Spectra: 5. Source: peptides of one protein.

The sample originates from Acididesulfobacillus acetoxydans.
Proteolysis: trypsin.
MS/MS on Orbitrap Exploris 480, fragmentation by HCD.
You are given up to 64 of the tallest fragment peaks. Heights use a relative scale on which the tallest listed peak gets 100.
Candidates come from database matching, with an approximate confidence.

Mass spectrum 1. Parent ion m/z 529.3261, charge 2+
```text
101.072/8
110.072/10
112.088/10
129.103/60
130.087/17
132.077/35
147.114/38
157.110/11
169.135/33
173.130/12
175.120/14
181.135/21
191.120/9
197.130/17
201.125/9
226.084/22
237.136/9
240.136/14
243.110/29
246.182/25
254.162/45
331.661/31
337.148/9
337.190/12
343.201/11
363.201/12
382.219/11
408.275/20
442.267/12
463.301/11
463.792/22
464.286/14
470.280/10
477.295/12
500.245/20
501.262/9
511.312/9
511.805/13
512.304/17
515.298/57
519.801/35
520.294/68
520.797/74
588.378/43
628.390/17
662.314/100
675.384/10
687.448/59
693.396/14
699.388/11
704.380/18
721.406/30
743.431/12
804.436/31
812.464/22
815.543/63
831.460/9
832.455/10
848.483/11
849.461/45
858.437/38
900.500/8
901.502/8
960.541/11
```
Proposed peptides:
- NQKVSAALVK 99%
Annotated peaks: 147.114 [y1], 246.182 [y2], 588.378 [y6], 687.448 [y7], 815.543 [y8], 408.275 [y8++], 243.110 [b2], 470.280 [b4], 699.388 [b7], 812.464 [b8], 129.103 [y1-H2O], 130.087 [y1-NH3], 463.301 [y9-H2O++], 463.792 [y9-NH3++], 226.084 [b2-NH3], 343.201 [SAAL internal], 101.072 [Imm-Q]

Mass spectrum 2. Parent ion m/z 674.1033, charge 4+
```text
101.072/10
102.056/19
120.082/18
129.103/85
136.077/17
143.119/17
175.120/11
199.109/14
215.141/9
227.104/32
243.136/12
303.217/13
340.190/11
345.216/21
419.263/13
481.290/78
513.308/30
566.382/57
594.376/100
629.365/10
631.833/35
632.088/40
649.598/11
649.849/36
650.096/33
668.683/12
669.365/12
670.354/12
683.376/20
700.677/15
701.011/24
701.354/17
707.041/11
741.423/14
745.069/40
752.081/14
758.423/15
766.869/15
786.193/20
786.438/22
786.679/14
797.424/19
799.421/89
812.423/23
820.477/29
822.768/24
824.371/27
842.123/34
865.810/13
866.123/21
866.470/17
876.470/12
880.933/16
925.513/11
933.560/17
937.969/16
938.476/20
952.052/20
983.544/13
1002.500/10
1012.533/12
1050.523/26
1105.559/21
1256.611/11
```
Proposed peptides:
- RGPIGIPELIDFEDESLETYGKSK 99%
Annotated peaks: 419.263 [y4], 683.376 [y6], 812.423 [y7], 925.513 [y8], 1012.533 [y9], 1256.611 [y11], 766.869 [y13++], 824.371 [y14++], 880.933 [y15++], 1050.523 [y18++], 700.677 [y18+++], 481.290 [b5], 594.376 [b6], 820.477 [b8], 933.560 [b9], 129.103 [y1-H2O], 345.216 [y3-NH3], 566.382 [a6], 340.190 [IPE internal], 102.056 [Imm-E], 120.082 [Imm-F], 136.077 [Imm-Y], 701.011 [y18+++ M+1]

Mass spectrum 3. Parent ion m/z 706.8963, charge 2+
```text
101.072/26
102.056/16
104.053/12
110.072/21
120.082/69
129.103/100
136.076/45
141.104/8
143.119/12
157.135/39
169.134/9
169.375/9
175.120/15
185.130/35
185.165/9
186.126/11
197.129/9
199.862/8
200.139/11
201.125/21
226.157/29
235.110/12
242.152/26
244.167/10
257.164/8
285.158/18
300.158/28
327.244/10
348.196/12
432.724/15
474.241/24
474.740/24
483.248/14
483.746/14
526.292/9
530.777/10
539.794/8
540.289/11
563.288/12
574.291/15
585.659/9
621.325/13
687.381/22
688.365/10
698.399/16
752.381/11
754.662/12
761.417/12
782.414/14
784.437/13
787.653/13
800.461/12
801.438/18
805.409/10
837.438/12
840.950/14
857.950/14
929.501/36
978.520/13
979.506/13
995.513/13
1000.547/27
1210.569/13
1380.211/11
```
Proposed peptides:
- ALDIAEILEQARA 99%
Annotated peaks: 574.291 [y5], 687.381 [y6], 800.461 [y7], 929.501 [y8], 1000.547 [y9], 185.130 [b2], 300.158 [b3], 157.135 [a2], 101.072 [Imm-Q], 102.056 [Imm-E]

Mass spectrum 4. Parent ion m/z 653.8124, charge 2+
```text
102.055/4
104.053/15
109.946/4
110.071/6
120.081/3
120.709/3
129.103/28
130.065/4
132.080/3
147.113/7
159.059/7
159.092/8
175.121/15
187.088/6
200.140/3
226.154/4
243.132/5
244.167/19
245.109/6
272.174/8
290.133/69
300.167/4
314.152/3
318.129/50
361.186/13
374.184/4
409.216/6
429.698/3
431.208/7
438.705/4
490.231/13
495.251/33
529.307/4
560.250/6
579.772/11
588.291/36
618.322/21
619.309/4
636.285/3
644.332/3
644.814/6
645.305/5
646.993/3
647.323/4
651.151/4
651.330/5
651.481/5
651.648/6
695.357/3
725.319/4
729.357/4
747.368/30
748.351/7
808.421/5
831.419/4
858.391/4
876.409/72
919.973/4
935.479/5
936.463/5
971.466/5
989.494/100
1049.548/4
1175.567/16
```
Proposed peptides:
- MWLEEKEGER 99%
Annotated peaks: 175.121 [y1], 361.186 [y3], 490.231 [y4], 618.322 [y5], 747.368 [y6], 374.184 [y6++], 876.409 [y7], 438.705 [y7++], 989.494 [y8], 495.251 [y8++], 1175.567 [y9], 588.291 [y9++], 318.129 [b2], 431.208 [b3], 560.250 [b4], 729.357 [y6-H2O], 858.391 [y7-H2O], 429.698 [y7-H2O++], 971.466 [y8-H2O], 579.772 [y9-NH3++], 290.133 [a2], 644.814 [prec-H2O++], 645.305 [prec-NH3++], 102.055 [Imm-E], 104.053 [Imm-M], 159.092 [Imm-W]

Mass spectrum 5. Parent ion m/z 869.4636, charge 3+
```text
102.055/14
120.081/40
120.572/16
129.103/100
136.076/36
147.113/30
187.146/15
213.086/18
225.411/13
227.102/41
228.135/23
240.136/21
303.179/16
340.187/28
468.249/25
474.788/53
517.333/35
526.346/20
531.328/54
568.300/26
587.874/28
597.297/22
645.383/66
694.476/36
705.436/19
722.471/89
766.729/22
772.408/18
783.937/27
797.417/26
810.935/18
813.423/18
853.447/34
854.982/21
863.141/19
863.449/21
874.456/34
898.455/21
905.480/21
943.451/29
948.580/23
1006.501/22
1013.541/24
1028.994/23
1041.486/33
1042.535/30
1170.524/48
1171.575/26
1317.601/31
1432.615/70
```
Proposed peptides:
- KRGPIGIPELIDFEDESLETYGK 90%
Annotated peaks: 147.113 [y1], 468.249 [y4], 597.297 [y5], 797.417 [y7], 1041.486 [y9], 1170.524 [y10], 1317.601 [y11], 1432.615 [y12], 722.471 [b7], 948.580 [b9], 474.788 [b9++], 531.328 [b10++], 587.874 [b11++], 645.383 [b12++], 905.480 [b16++], 129.103 [y1-H2O], 705.436 [b7-NH3], 694.476 [a7], 863.449 [prec-H2O+++], 340.187 [IPE internal], 568.300 [PELID internal], 102.055 [Imm-E], 120.081 [Imm-F], 136.076 [Imm-Y]

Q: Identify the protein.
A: CoB--CoM heterodisulfide reductase iron-sulfur subunit D (DEACI_0461, A0A8S0WE39).

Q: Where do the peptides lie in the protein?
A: KRGPIGIPELIDFEDESLETYGK (242-264), RGPIGIPELIDFEDESLETYGKSK (243-266), NQKVSAALVK (465-474), MWLEEKEGER (624-633), ALDIAEILEQARA (676-688).

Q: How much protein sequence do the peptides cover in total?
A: Out of 688 residues, 58; that is 8%.